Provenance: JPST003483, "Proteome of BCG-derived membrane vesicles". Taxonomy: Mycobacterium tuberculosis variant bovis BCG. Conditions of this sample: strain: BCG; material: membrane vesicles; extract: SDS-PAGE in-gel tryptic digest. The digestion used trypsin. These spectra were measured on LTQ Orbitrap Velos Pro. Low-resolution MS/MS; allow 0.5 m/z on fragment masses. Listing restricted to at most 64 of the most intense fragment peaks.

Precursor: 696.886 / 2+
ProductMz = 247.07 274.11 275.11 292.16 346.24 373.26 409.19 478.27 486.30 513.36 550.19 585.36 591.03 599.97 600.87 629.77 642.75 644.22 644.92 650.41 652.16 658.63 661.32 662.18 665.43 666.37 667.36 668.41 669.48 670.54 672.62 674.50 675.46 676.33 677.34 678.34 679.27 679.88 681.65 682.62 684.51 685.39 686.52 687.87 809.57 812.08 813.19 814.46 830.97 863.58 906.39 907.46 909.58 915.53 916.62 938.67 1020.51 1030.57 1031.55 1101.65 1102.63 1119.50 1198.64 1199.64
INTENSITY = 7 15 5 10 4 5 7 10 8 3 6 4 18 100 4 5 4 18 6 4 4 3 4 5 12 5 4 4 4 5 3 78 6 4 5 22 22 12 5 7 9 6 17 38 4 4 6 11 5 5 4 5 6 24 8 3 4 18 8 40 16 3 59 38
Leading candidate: H(cam)PADTQTVLVVR, probability 55% / (cam)-HPADTQTVLVVR, probability 35%
Same sequence; the site is what is uncertain.
From protein: 8-oxo-(d)GTP phosphatase (mutT1, P9WIY3)
Protein's organism: Mycobacterium tuberculosis
Measured neutral mass: 1391.757 Da
Interpreted peaks (top candidate):
* 274.11 = b2-H2O or y2
* 292.16 = b2
* 373.26 = y3
* 478.27 = b4
* 486.30 = y4
* 585.36 = y5
* 591.03 = y11-H2O²⁺
* 599.97 = y11²⁺
* 668.41 = y6-H2O
* 679.27 = a6
* 686.52 = y6
* 687.87 = p-H2O²⁺
* 814.46 = y7
* 907.46 = b8
* 915.53 = y8
* 916.62 = y8 iso1
* 1020.51 = b9
* 1030.57 = y9
* 1031.55 = y9 iso1
* 1101.65 = y10
* 1102.63 = y10 iso1
* 1119.50 = b10
* 1198.64 = y11
* 1199.64 = y11 iso1